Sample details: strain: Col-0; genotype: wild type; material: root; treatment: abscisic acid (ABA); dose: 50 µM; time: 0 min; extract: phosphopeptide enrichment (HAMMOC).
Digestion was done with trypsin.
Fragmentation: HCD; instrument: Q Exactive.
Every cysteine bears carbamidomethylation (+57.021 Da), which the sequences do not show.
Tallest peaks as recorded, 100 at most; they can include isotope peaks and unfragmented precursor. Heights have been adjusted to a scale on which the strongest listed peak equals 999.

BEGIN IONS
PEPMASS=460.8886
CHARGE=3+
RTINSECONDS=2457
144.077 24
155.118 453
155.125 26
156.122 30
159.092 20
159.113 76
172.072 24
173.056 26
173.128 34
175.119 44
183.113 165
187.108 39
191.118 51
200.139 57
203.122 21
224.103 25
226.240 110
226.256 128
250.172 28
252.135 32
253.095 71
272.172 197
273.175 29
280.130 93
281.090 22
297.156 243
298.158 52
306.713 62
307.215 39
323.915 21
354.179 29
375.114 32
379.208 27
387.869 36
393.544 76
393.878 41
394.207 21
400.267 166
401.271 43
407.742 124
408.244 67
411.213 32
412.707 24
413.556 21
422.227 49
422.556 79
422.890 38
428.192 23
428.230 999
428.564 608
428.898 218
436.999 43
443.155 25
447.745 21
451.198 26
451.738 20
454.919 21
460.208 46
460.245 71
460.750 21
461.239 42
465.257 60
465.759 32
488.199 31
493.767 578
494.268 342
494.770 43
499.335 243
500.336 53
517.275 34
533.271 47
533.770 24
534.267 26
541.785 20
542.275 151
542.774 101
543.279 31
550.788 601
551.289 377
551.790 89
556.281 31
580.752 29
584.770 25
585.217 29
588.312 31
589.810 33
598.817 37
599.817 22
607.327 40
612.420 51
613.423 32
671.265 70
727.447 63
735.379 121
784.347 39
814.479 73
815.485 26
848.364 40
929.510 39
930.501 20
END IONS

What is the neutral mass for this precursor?
Evaluating 3 × (m/z − 1.00728) gives 1379.644 Da.

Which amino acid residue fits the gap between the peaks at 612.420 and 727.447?
The gap equals 115.027 and corresponds to aspartate (D), which has a residue mass of 115.027.

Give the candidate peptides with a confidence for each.
S(ph)LNGDSDIVKPR
Estimated confidence: secure, 99%

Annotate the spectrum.
144.077 = internal-NG-CO, 172.072 = internal-NG, 173.056 = internal-GD, 175.119 = y1, 183.113 = b2-H3PO4, 250.172 = y4++, 253.095 = a2, 272.172 = y2, 273.175 = y2 isotope, 281.090 = b2, 297.156 = b3-H3PO4, 298.158 = b3-H3PO4 isotope, 306.713 = y5++, 307.215 = y5++ isotope, 354.179 = b4-H3PO4, 375.114 = internal-GDSD, 400.267 = y3, 401.271 = y3 isotope, 407.742 = y7++, 408.244 = y7++ isotope, 428.230 = precursor-H3PO4+++, 428.564 = precursor-H3PO4+++ isotope, 428.898 = precursor-H3PO4+++ 2nd isotope, 465.257 = y8++, 465.759 = y8++ isotope, 493.767 = y9++, 494.268 = y9++ isotope, 494.770 = y9++ 2nd isotope, 499.335 = y4, 500.336 = y4 isotope, 541.785 = y10-H2O++, 542.275 = y10-NH3++, 542.774 = y10-NH3++ isotope, 543.279 = y10-NH3++ 2nd isotope, 550.788 = y10++, 551.289 = y10++ isotope, 551.790 = y10++ 2nd isotope, 598.817 = y11-NH3++, 607.327 = y11++, 612.420 = y5, 613.423 = y5 isotope, 671.265 = b7-H3PO4, 727.447 = y6, 784.347 = b8-H3PO4, 814.479 = y7, 815.485 = y7 isotope, 929.510 = y8

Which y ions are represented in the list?
y1, y2, y3, y4, y5, y6, y7, y8, y9, y10 and y11.

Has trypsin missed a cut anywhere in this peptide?
No, none.